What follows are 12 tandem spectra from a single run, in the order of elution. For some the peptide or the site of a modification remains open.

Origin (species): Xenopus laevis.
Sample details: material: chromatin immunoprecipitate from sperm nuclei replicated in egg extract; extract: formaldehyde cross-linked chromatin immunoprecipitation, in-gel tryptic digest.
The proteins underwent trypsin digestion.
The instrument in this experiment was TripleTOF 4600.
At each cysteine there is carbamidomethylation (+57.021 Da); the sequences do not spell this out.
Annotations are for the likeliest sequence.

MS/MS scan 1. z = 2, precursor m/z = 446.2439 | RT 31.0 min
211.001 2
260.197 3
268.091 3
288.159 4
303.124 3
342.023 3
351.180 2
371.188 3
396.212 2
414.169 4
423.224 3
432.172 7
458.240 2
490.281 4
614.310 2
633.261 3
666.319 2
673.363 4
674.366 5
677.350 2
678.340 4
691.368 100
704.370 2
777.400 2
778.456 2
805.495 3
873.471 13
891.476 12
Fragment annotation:
260.197  y2
288.159  b3
432.172  int SNTE
490.281  y4
673.363  y6-H2O
691.368  y6
891.476  precursor
Best hit: SLSNTELK (35%)
Neutral mass: 890.473 Da

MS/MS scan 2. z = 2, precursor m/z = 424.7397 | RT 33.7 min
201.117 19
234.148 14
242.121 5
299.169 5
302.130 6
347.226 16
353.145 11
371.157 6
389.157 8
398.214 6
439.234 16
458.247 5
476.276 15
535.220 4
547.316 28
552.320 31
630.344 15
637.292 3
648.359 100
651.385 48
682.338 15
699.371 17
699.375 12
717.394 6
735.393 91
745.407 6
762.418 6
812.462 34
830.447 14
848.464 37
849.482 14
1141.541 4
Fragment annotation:
234.148  y2
347.226  y3
476.276  y4
547.316  y5
630.344  y6-H2O
648.359  y6
717.394  y7-H2O
735.393  y7
Best hit: LSTAEISK (99%)
Monoisotopic mass: 847.4651 Da
Share of listed intensity explained: 46%
Backbone bonds with an ion: 6 of 7
Neutral mass: 847.465 Da

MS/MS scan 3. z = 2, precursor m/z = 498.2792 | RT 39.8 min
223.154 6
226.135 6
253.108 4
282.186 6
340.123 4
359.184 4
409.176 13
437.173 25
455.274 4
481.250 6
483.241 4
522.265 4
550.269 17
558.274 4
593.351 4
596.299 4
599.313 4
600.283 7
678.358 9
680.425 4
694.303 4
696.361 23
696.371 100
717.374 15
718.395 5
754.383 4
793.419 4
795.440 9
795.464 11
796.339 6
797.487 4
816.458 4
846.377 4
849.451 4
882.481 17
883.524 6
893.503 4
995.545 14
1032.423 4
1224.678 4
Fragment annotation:
282.186  b3-H2O
550.269  int PSDHI
678.358  y6-H2O
696.371  y6
795.440  y7
849.451  b8
882.481  y8
Best hit: ISVPSDHIK (95%)
Monoisotopic mass: 994.5447 Da
Share of listed intensity explained: 43%
Backbone bonds with an ion: 4 of 8
Neutral mass: 994.544 Da

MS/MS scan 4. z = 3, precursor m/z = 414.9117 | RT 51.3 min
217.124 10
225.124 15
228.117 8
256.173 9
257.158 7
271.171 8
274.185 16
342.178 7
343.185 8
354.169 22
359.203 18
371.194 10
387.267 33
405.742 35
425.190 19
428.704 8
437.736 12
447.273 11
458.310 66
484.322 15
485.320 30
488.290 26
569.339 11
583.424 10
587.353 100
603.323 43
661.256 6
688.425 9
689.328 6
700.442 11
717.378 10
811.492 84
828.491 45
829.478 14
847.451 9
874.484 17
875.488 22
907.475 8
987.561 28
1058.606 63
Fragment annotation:
371.194  int ALAD
437.736  y8^2+
488.290  y4
587.353  y5
874.484  y8
987.561  y9
1058.606  y10
Best hit: ALALADTVANRK (50%)
Neutral mass: 1241.713 Da

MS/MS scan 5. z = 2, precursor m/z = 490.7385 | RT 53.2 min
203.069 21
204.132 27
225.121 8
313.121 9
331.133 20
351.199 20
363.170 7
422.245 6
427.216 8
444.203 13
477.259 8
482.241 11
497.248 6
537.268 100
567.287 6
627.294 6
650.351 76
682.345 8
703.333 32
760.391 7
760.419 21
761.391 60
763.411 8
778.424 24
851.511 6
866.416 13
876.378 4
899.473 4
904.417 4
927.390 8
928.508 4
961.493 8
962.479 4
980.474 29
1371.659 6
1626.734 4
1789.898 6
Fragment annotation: no ion series assigned
Best hit: no confident match
Neutral mass: 979.462 Da

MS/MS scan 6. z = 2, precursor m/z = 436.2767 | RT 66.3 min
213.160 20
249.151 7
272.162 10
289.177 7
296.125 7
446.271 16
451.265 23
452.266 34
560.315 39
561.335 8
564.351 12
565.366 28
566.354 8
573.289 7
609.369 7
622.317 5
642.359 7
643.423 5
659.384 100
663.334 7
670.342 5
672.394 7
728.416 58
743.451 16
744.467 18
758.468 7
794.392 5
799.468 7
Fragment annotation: no ion series assigned
Best hit: no confident match
Neutral mass: 870.539 Da

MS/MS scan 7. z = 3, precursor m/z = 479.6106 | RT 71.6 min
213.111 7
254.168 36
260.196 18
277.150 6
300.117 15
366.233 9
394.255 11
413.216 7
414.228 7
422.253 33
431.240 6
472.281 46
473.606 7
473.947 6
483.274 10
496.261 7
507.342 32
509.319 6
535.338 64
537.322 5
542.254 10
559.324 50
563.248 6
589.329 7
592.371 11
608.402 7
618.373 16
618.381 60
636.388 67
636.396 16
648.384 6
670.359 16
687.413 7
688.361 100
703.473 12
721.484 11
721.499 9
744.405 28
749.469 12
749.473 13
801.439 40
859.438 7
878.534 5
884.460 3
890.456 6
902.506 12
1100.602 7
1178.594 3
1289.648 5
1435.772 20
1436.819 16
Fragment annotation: no ion series assigned
Best hit: no reliable match
Neutral mass: 1435.810 Da

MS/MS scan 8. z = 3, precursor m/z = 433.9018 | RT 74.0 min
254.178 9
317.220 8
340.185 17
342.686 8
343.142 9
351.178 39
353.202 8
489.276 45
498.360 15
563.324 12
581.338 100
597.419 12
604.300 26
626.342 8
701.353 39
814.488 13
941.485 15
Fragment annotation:
317.220  y3
340.185  b6-NH3^2+
351.178  y7^2+
489.276  y5
581.338  b5-H2O
604.300  y6
701.353  y7
Best hit: EDLKIPDGDLGK (90%)
Monoisotopic mass: 1298.6718 Da
Share of listed intensity explained: 72%
Backbone bonds with an ion: 4 of 11
Neutral mass: 1298.684 Da

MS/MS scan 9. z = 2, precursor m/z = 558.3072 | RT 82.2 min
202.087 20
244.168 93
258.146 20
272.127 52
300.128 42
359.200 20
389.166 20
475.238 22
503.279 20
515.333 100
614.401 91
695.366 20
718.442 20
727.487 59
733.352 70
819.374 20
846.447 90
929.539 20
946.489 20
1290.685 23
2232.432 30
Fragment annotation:
515.333  y4
614.401  y5
727.487  y6
929.539  y8
Best hit: GESDIVLLNR (90%)
Monoisotopic mass: 1114.5982 Da
Share of listed intensity explained: 31%
Backbone bonds with an ion: 4 of 9
Neutral mass: 1114.600 Da

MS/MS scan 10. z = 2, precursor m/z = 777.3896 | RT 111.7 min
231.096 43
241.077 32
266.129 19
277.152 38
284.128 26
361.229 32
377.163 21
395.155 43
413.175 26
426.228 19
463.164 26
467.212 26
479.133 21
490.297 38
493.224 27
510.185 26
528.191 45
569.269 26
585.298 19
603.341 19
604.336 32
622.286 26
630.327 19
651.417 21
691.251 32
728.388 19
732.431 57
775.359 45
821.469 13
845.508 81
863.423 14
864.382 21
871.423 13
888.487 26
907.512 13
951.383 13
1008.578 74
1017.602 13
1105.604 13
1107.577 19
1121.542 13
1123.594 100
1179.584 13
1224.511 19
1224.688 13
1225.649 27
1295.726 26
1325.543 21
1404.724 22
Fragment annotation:
231.096  a2
528.191  b5-H2O
691.251  b6-H2O
845.508  y7
951.383  b8
1008.578  y8
1123.594  y9
Best hit: EEATDYLELETIK (80%)
Neutral mass: 1552.765 Da

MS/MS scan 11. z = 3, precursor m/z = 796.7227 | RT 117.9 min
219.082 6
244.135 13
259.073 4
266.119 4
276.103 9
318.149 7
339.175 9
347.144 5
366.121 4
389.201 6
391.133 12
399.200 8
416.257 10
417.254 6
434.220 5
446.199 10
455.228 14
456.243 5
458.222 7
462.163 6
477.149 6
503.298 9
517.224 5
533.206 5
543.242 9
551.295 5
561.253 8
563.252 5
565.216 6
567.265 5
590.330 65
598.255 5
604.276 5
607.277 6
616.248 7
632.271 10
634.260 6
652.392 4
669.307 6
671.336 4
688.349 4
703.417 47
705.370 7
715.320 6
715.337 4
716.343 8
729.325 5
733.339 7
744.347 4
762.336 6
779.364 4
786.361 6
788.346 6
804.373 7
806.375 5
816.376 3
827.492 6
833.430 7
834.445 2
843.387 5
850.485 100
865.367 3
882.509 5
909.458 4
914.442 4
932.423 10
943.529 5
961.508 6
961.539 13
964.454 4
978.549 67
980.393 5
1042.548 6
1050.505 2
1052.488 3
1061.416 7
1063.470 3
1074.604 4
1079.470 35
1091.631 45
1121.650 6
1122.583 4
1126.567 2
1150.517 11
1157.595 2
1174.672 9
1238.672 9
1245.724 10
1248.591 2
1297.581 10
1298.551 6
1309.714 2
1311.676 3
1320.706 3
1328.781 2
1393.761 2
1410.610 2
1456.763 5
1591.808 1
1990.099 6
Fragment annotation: no ion series assigned
Best hit: none found
Neutral mass: 2387.146 Da

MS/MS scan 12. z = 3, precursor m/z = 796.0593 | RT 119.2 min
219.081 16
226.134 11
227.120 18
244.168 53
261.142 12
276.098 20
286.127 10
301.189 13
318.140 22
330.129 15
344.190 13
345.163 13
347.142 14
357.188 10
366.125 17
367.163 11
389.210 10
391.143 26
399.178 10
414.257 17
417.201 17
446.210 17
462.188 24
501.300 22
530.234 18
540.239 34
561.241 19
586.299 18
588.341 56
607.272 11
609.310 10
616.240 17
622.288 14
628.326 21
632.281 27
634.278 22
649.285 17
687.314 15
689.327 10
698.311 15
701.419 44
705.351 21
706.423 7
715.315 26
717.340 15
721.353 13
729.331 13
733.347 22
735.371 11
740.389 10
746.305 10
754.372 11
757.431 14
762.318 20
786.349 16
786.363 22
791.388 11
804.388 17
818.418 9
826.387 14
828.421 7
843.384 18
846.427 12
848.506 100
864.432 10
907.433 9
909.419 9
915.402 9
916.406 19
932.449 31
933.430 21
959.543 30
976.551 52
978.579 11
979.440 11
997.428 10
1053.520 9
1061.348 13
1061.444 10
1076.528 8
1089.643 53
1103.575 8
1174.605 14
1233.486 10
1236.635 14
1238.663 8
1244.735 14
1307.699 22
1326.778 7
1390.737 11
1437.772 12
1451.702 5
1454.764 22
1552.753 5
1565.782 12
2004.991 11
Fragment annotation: no ion series assigned
Best hit: none found
Neutral mass: 2385.156 Da